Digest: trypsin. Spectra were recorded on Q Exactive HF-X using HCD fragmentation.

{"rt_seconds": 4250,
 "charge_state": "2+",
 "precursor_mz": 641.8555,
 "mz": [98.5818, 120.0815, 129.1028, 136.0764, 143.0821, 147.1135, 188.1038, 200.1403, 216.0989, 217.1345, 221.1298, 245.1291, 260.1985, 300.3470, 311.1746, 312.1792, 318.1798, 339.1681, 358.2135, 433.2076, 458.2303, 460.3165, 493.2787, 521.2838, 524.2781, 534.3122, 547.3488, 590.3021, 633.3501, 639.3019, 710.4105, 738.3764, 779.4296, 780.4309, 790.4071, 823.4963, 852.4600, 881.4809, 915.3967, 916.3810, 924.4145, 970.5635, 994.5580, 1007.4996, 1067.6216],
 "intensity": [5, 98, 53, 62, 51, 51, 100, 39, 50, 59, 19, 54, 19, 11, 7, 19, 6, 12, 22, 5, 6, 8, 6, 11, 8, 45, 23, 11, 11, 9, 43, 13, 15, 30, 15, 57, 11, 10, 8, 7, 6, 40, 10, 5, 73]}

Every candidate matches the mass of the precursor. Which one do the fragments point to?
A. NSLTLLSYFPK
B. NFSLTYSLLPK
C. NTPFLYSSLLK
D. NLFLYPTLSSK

(C)

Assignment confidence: firm
Annotated peaks: 147.1135 [y1+] | 260.1985 [y2+] | 460.3165 [y4+] | 547.3488 [y5+] | 710.4105 [y6+] | 823.4963 [y7+] | 970.5635 [y8+] | 1067.6216 [y9+] | 534.3122 [y9++] | 216.0989 [b2+] | 129.1028 [y1-H2O+] | 188.1038 [a2+] | 633.3501 [precursor-NH3++] | 217.1345 [int(PF-CO)] | 245.1291 [int(PF)] | 358.2135 [int(PFL)] | 120.0815 [F immonium] | 136.0764 [Y immonium]